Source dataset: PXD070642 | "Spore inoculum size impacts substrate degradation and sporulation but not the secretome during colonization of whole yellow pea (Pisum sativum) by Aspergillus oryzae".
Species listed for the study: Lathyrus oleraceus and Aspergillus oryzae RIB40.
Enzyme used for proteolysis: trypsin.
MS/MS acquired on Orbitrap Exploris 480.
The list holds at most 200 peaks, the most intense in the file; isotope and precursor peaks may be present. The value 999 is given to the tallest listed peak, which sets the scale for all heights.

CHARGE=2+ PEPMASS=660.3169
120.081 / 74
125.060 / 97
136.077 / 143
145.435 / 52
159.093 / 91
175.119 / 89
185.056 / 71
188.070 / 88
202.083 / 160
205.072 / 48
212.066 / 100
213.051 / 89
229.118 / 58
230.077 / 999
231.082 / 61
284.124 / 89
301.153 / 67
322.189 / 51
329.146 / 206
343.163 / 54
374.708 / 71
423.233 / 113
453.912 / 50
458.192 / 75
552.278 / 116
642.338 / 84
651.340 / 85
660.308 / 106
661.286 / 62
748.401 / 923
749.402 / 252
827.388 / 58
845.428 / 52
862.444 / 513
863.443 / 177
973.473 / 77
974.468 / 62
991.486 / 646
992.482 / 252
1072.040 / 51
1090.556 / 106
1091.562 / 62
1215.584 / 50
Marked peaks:
120.081,imm. F
175.119,y1
202.083,a2
212.066,b2-H2O
213.051,b2-NH3
229.118,int(VE)
230.077,b2
231.082,b2 isotope
301.153,a3
322.189,y2
329.146,b3
343.163,int(NVE)
374.708,y6 2+
423.233,y3
458.192,b4
552.278,y4
651.340,y5
748.401,y6
749.402,y6 isotope
862.444,y7
863.443,y7 isotope
973.473,y8-H2O
974.468,y8-H2O isotope
991.486,y8
992.482,y8 isotope
1090.556,y9
1091.562,y9 isotope
Top candidate: DNVENPVETFR (confident, 99%)
Mods: none
Error: +3.0 ppm
Intensity explained: 82%
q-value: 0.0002
Protein match: DNA, SC102 (AO090102000327, Q2UAM5)